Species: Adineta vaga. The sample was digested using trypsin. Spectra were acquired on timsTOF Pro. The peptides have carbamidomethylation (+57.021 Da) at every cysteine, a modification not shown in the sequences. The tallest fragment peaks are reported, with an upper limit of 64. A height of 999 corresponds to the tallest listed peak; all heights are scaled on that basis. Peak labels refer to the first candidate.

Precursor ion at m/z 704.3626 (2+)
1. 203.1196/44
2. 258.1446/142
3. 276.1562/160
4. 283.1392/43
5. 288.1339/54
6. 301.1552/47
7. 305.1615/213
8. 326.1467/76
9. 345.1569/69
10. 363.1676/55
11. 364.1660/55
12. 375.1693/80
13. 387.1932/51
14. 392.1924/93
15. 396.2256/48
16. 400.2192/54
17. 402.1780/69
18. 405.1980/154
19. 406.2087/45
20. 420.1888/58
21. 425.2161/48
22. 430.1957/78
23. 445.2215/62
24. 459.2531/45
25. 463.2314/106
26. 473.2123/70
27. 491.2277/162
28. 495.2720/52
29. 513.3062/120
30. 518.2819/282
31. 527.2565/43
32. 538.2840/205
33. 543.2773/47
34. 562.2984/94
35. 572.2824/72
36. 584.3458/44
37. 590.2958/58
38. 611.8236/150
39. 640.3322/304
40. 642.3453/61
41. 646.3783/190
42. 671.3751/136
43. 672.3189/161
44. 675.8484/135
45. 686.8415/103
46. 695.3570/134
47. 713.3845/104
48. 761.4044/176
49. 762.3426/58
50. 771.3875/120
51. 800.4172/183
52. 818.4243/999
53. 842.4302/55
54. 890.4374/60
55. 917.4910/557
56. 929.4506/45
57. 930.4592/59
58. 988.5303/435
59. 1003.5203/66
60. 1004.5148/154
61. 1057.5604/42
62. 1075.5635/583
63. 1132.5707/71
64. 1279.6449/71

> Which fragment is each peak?
y2+ = 276.1562, y3+ = 405.1980, y4+ = 518.2819, y5+ = 646.3783, y6+ = 761.4044, y7+ = 818.4243, y8+ = 917.4910, y8++ = 459.2531, y9+ = 988.5303, y10+ = 1075.5635, y10++ = 538.2840, y11++ = 611.8236, y12+ = 1279.6449, y12++ = 640.3322, y13++ = 675.8484, b5+ = 420.1888, b6+ = 491.2277, b7+ = 590.2958, b9+ = 762.3426, b10+ = 890.4374, b11+ = 1003.5203, b12+ = 1132.5707, y2-H2O+ = 258.1446, y3-H2O+ = 387.1932, y7-H2O+ = 800.4172, y10-H2O+ = 1057.5604, b5-H2O+ = 402.1780, b6-H2O+ = 473.2123, b7-H2O+ = 572.2824, a5+ = 392.1924, a6+ = 463.2314, a7+ = 562.2984, prec-H2O++ = 695.3570, internal AGFS = 363.1676, internal VGDK = 400.2192

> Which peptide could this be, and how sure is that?
1. GAGFSAVGDKIEEK, secure